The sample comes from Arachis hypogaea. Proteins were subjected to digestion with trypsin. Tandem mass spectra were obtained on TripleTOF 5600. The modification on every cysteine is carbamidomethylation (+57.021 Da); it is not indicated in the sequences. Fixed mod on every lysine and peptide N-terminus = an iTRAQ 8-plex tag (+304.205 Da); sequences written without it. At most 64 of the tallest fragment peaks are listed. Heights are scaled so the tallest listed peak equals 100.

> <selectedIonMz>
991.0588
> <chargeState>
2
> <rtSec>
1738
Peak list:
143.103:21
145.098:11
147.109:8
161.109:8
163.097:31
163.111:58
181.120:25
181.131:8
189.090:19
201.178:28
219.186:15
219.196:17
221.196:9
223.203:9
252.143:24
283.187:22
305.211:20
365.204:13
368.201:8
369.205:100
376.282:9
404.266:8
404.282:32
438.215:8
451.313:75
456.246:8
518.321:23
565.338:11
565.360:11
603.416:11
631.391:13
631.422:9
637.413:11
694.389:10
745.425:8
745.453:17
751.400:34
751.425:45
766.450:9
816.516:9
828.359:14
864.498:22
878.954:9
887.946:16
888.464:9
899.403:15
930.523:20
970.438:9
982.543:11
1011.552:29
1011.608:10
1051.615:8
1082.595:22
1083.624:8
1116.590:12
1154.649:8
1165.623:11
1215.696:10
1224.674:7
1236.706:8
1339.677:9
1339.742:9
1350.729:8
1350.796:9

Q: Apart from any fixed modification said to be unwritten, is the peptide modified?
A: No modifications to list.

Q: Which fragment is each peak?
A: y1 +K = 451.313, y3 +SV = 637.413, y4 +E = 766.450, y6 +WV = 1051.615, y8 +AN = 1236.706, y9 +N = 1350.729, b1 +V = 404.282, b2 +N = 518.321, b4 +IN = 745.453, b6 +AN = 930.523, b7 +W = 1116.590, b8 +V = 1215.696, a1 = 376.282, a3 = 603.416, parent-NH3(2+) = 982.543, intact tag = 305.211

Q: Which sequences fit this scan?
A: VNINANWVESVK 99%